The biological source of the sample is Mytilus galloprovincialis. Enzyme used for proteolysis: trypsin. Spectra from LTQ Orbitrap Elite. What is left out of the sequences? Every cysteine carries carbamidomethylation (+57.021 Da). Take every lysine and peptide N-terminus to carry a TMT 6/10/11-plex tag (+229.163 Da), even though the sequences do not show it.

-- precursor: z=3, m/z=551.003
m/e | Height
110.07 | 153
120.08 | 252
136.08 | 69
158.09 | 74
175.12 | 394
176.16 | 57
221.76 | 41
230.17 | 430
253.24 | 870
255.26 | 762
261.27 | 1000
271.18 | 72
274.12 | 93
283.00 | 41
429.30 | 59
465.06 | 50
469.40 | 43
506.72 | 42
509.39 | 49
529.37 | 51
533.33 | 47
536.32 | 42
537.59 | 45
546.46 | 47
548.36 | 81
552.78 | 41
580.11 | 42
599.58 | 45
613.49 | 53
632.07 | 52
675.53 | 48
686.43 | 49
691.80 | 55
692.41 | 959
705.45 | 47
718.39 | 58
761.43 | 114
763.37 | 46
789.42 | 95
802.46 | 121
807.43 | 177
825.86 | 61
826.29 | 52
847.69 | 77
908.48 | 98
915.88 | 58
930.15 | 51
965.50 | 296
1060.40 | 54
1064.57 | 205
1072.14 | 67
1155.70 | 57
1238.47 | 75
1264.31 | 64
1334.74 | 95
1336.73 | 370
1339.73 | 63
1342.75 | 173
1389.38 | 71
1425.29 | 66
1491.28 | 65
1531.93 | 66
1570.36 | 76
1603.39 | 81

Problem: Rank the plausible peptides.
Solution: KVGTN(+0.98)GSFLLR
Confidence in the match: 0.99

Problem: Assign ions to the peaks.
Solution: y1 (175.12); y4 (548.36); y6 (692.41); y7 (807.43); y8 (908.48); y9 (965.50); y10 (1064.57); y1-NH3 (158.09); y2-NH3 (271.18); y7-H2O (789.42); immonium F (120.08); cleaved tag (230.17)

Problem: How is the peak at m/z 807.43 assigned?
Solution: m/z 807.43 represents y7, namely the last 7 residues (NGSFLLR), charge 1+.

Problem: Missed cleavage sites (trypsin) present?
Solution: Missed sites: 1, after K1.